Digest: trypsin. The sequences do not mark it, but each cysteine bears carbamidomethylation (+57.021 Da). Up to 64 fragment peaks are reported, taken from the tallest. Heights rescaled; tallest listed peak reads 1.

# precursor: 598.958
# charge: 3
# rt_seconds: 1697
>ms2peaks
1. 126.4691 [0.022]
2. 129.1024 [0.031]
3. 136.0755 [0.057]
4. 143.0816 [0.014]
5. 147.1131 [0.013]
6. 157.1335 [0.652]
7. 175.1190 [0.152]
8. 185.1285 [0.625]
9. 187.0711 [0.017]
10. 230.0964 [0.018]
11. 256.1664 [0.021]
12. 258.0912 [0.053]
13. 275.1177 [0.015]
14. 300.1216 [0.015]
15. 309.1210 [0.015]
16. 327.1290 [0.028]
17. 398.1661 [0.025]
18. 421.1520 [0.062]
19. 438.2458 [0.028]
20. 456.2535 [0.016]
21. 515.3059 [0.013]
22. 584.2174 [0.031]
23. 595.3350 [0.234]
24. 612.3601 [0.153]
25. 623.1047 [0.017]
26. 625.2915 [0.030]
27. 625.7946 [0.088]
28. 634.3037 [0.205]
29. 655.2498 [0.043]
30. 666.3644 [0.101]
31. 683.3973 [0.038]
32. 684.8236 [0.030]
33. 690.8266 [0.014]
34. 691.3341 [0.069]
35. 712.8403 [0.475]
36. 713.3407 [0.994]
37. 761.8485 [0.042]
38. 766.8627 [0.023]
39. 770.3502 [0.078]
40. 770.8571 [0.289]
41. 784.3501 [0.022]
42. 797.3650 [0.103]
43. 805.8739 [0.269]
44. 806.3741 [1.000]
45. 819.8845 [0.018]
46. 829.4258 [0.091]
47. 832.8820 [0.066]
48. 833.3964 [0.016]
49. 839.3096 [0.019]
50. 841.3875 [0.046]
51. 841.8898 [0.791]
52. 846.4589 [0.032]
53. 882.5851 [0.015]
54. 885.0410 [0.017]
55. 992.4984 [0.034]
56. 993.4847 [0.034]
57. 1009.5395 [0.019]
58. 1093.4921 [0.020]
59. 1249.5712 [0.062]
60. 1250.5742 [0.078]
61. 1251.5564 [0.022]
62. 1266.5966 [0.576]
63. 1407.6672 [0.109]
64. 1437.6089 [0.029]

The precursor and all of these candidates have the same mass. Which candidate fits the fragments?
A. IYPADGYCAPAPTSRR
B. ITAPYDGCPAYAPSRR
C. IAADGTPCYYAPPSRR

C, that is, IAADGTPCYYAPPSRR.

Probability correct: 99%
Labelled peaks: {"136.0755": "imm Y", "143.0816": "int(AA)", "157.1335": "a2", "175.1190": "y1", "185.1285": "b2", "187.0711": "int(AD)", "230.0964": "int(PC-CO)", "256.1664": "b3", "258.0912": "int(PC)", "421.1520": "int(PCY)", "438.2458": "int(PPSR)", "515.3059": "y4", "584.2174": "int(PCYY)", "595.3350": "y5-NH3", "612.3601": "y5", "625.2915": "y10-NH3++", "666.3644": "y6-NH3", "683.3973": "y6", "712.8403": "y12++", "761.8485": "y13-NH3++", "770.3502": "y13++", "797.3650": "y14-NH3++", "805.8739": "y14++", "829.4258": "y7-NH3", "832.8820": "y15-NH3++", "841.3875": "y15++", "846.4589": "y7", "992.4984": "y8-NH3", "1249.5712": "y10-NH3", "1250.5742": "y10-NH3 isotope", "1266.5966": "y10", "1407.6672": "y12-NH3"}